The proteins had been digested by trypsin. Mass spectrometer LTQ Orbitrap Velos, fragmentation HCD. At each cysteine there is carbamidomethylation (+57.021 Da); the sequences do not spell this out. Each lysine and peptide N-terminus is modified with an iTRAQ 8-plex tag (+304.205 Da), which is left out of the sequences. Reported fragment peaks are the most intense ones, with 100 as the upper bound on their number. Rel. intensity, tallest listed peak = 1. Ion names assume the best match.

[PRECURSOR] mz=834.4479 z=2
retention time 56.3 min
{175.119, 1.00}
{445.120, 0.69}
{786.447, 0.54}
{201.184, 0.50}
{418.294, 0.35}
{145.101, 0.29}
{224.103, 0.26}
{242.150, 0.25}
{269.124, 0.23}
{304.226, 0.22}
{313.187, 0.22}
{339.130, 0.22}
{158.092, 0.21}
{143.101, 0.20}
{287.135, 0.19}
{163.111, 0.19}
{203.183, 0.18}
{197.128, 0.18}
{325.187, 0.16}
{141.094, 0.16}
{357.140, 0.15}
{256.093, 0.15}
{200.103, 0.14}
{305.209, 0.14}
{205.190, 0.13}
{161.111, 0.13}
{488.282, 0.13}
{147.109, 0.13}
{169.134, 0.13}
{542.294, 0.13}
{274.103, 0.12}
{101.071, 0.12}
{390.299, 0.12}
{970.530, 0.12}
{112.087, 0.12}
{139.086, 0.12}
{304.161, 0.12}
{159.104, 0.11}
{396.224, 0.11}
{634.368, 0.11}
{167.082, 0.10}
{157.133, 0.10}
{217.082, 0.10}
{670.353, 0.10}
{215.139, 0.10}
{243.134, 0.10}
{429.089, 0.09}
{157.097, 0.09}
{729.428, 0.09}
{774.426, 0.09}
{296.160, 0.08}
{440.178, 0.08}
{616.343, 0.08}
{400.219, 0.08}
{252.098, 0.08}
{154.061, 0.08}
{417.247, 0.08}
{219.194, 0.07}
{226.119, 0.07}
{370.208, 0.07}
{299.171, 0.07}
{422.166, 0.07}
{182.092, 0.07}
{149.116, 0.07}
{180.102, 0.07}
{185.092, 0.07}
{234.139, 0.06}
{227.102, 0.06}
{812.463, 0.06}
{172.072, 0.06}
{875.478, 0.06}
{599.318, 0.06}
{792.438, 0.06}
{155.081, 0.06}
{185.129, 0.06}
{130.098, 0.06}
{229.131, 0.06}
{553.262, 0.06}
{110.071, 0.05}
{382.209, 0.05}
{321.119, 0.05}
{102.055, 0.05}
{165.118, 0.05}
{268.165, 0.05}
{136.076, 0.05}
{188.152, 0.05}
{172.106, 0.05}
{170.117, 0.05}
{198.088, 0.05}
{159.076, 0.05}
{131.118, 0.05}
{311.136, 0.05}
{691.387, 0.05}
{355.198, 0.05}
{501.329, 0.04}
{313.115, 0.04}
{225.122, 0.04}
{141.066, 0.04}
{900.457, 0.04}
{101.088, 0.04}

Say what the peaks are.
175.12  y1+ +R
304.16  y2+ +E
417.25  y3+ +I
488.28  y4+ +A
616.34  y5+ +Q
729.43  y6+ +L
418.29  b1+ +I
634.37  b3+ +TD
691.39  b4+ +G
792.44  b5+ +T
158.09  y1-NH3+
287.14  y2-NH3+
400.22  y3-NH3+
599.32  y5-NH3+
812.46  y7-CH4SO+
970.53  y9-CH4SO+
501.33  b2-H2O+
774.43  b5-H2O+
875.48  b6-CH4SO+
390.30  a1+
256.09  internal TDG-H2O
274.10  internal TDG
313.19  internal LQA
101.07  Q immonium
102.06  E immonium
112.09  R-NH3 immonium
305.21  whole tag

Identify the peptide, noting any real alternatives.
ITDGTM[Oxidation]LQAIER
Confidence in the match: 0.99
Other contenders: none close

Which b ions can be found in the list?
b1, b3, b4 and b5.

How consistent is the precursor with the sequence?
Theoretical m/z = 834.4506, thus error = -3.3 ppm.

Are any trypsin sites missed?
No missed sites.

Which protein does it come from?
Coatomer subunit gamma-2 (Copg2, D4ABY2, Rattus norvegicus), residues 131 to 142.